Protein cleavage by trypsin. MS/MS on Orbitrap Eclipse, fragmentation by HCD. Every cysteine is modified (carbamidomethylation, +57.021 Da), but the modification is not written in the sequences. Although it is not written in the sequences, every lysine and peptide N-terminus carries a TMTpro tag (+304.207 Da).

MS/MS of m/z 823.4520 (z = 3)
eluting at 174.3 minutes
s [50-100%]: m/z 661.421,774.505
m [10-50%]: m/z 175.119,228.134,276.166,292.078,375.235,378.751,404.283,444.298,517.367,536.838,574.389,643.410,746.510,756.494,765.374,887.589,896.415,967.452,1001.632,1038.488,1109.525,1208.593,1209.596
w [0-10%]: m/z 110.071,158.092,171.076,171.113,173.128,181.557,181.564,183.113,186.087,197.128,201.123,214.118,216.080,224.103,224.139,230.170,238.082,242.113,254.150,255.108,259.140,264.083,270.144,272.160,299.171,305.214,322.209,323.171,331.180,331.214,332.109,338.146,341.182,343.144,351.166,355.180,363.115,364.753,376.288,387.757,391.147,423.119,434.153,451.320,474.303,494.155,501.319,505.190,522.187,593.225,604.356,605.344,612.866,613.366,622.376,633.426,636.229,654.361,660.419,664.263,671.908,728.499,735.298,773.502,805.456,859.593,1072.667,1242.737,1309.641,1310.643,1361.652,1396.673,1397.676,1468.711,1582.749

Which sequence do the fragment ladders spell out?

The 3+ precursor ion, m/z 823.4520, has neutral mass 2467.334 Da.

y ions: C-terminus first, starting mass water plus a proton (19.018):
y1 175.119: +156.101 = R
y2 276.166: +101.047 = T
y3 375.235: +99.069 = V
y4 474.303: +99.068 = V
y5 605.344: +131.041 = M
y6 765.374: +160.030 = C(+57.02)
y7 896.415: +131.041 = M
y8 967.452: +71.037 = A
y9 1038.488: +71.036 = A
y10 1109.525: +71.037 = A
y11 1208.593: +99.068 = V
y12 1309.641: +101.048 = T
y13 1396.673: +87.032 = S
The gap from the last y ion to the whole peptide (MH+) is 1071.67, which corresponds to residues left unassigned

Take a proton (1.007) as the start and read the b series from the N-terminus:
b1 404.283: +403.276 = V with the terminal +304.21
b2 517.367: +113.084 = L/I
b3 574.389: +57.022 = G
b4 661.421: +87.032 = S
b5 774.505: +113.084 = L/I
b6 887.589: +113.084 = L/I
b7 1001.632: +114.043 = N
b8 1072.667: +71.035 = A

Matched peptide: VLGSILNASTVAAAMCMVVTR. Calculated mass: 2467.329 Da. Caveat: nothing in these steps tells L from I.

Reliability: 99%
Peak labels: {"y1": 175.119, "y2": 276.166, "y3": 375.235, "y4": 474.303, "y5": 605.344, "y6": 765.374, "y7": 896.415, "y8": 967.452, "y9": 1038.488, "y10": 1109.525, "y11": 1208.593, "y12": 1309.641, "y13": 1396.673, "b1": 404.283, "b2": 517.367, "b3": 574.389, "b4": 661.421, "b5": 774.505, "b6": 887.589, "b7": 1001.632, "b8": 1072.667, "y1-NH3": 158.092, "y2-NH3": 259.140, "b4-H2O": 643.410, "b5-H2O": 756.494, "b10-H2O": 1242.737, "a1": 376.288, "a4": 633.426, "a5": 746.510, "a6": 859.593, "internal LG": 171.113, "internal SI-CO": 173.128, "internal SI-H2O": 183.113, "internal NA": 186.087, "internal SI": 201.123, "internal AAA": 214.118, "internal LN": 228.134, "internal TVA-H2O": 254.150, "internal MC-CO": 264.083, "internal TVA": 272.160, "internal MC": 292.078, "internal LNA": 299.171, "internal AMC": 363.115, "internal CMV": 391.147, "internal MCM": 423.119, "internal AAMC": 434.153, "internal AMCM": 494.155, "internal MCMV": 522.187, "whole tag": 305.214, "y11 isotope": 1209.596, "y12 isotope": 1310.643, "y13 isotope": 1397.676}